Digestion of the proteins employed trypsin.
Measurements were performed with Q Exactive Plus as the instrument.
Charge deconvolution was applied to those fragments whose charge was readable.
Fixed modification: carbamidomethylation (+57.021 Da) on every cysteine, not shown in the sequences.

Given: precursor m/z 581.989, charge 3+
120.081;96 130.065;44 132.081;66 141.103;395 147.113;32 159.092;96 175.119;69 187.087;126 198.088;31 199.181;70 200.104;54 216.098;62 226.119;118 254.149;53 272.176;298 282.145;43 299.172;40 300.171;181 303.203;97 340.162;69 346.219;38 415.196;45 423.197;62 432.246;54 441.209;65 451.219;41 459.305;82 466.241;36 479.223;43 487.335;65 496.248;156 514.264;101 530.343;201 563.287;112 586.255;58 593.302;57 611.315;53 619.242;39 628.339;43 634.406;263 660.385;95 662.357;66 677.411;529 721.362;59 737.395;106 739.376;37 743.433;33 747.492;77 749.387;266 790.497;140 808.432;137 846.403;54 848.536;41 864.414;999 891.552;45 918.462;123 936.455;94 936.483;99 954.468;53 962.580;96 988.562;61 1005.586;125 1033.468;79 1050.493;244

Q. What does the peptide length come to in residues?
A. Length: 15 residues.

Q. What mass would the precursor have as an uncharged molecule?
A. 1742.945 Da. Working: subtract the proton mass 1.00728 from the m/z, then multiply by 3.

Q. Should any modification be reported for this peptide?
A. Yes, carbamylation on K14.

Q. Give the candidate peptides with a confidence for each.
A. QAVTNPQNTLFAIK[Carbamyl]R, 0.90

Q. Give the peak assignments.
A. 677.411 -> y5+, 530.343 -> y4+, 496.248 -> b5-H2O+, 790.497 -> y6+, 1005.586 -> y8+, 514.264 -> b5+, 120.081 -> Imm-F, 660.385 -> y5-NH3+, 936.455 -> b9-H2O+, 459.305 -> y3+, 175.119 -> y1+, 340.162 -> int. NPQ, 441.209 -> int. TNPQ, 988.562 -> y8-NH3+, 721.362 -> b7-H2O+, 593.302 -> b6-H2O+, 200.104 -> b2+, 611.315 -> b6+, 954.468 -> b9+, 891.552 -> y7+, 282.145 -> b3-NH3+, 299.172 -> b3+, 346.219 -> y2+, 739.376 -> b7+

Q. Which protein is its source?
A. Chaperone protein DnaK (dnaK, A0A156Q0I9), residues 57 to 71; the same sequence is also encoded elsewhere (other genes: 1).